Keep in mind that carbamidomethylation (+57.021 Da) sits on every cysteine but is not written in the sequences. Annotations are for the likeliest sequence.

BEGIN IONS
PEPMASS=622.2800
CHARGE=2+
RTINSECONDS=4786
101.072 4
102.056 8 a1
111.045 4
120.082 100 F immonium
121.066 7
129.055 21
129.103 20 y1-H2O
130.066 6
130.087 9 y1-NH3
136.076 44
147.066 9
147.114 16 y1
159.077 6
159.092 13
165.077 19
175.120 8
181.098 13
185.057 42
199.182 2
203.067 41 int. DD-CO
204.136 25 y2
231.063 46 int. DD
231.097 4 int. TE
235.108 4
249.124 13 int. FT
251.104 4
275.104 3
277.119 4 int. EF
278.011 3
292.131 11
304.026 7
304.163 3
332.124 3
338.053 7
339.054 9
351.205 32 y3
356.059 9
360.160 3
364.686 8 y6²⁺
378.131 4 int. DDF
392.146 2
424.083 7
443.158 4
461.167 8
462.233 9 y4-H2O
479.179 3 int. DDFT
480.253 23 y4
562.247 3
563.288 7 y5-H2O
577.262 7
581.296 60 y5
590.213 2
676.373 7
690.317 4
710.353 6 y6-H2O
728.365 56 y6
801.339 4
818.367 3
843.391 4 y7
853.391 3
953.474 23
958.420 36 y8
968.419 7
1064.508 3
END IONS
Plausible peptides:
* (ac)-SRDDFTEFGK (prob. 90%)
PTMs: acetylation on the N-terminus
Chemical formula: C54H78N14O20
Mass error: -5.0 ppm
Share of listed intensity explained: 60%
From protein: Eukaryotic translation initiation factor 3 subunit J (EIF3J, O75822)
Position in protein: 152-161
Species: Homo sapiens
Precursor neutral mass: 1242.545 Da
Residues whose order the peaks leave open: S1-R2

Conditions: Sample source (organism): Homo sapiens. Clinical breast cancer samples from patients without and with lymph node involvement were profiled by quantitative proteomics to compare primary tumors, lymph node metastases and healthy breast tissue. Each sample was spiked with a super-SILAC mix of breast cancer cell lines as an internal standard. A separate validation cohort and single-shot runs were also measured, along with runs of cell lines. The sample: strain: HMEC; material: cell line. The peptide ions were fragmented by HCD.